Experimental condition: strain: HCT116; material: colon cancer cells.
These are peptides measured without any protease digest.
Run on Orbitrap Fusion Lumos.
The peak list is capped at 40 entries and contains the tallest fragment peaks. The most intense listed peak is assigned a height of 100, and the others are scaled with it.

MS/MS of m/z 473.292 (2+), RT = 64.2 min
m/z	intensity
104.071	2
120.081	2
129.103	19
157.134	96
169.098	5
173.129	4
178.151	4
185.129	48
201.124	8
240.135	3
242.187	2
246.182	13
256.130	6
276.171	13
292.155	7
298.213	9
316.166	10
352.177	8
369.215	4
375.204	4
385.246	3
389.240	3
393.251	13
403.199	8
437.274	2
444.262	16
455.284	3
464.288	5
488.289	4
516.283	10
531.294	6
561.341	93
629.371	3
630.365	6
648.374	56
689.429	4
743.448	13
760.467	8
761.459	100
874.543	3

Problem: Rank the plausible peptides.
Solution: AILSPAFKV [0.99]

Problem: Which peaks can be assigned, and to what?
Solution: immonium F 120.081, a2 157.134, int. PA 169.098, int. LS-CO 173.129, b2 185.129, int. LS 201.124, y2 246.182, int. SPA 256.130, int. FK 276.171, b3 298.213, int. PAF 316.166, int. LSPA 369.215, b4 385.246, y3 393.251, int. SPAF 403.199, int. PAFK 444.262, y4 464.288, y5 561.341, y6-H2O 630.365, y6 648.374, y7-H2O 743.448, y7 761.459, y8 874.543

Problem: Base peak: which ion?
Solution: At m/z 761.459: y7, corresponding to the last 7 residues (LSPAFKV), charge 1+.

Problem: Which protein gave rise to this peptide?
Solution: Heat shock 70 kDa protein 4L (HSPA4L, O95757), residues 381 to 389 (not unique: other genes encoding it, 2).

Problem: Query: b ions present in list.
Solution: b2, b3 and b4.

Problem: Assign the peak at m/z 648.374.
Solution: m/z 648.374 is assigned as y6, that is, the last 6 residues (SPAFKV), charge 1+.